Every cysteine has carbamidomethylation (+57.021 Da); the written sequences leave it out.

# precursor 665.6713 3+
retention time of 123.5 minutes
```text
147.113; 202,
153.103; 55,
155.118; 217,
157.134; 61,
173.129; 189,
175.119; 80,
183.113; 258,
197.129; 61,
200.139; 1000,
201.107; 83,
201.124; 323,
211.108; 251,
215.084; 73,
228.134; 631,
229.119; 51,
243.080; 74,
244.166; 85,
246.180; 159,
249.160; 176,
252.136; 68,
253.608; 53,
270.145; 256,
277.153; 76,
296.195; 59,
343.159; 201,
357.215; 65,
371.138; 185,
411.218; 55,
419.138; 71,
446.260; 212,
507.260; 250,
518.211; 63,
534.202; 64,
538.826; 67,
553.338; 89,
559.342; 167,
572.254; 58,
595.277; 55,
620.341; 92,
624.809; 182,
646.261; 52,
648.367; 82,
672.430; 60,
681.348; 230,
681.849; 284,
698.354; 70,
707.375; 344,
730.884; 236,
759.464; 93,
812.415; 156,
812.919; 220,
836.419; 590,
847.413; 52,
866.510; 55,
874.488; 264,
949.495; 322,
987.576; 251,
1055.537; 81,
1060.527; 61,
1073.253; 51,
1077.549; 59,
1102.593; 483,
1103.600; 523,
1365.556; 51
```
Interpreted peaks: 147.113 [y1]; 173.129 [a2]; 183.113 [b2-H2O]; 201.124 [b2]; 270.145 [b3-H2O]; 507.260 [y4]; 518.211 [PMSMA internal]; 620.341 [y5]; 698.354 [b7-H2O]; 707.375 [y6]; 836.419 [y7]; 847.413 [b8]; 949.495 [y8]; 1060.527 [y9-NH3]
Candidates, best first:
1. ISSLPMSMAQLESLCSLK [very high]
PTMs: only the fixed ones
Elemental formula: C84H147N21O28S3
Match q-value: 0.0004
Taxon: Nematostella vectensis
Probably mixed in: NLDLDSIIAEVK, charge 2, m/z 665.37; its peaks: 228.134 [b2]; 246.180 [y2]; 343.159 [b3]; 446.260 [y4]; 559.342 [y5]; 672.430 [y6]; 759.464 [y7]; 874.488 [y8]; 987.576 [y9]; 1102.593 [y10]

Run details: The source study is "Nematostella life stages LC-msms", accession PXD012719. This sample is of Nematostella vectensis origin. Enzymatic digestion was performed using trypsin. Instrument: Q Exactive, HCD.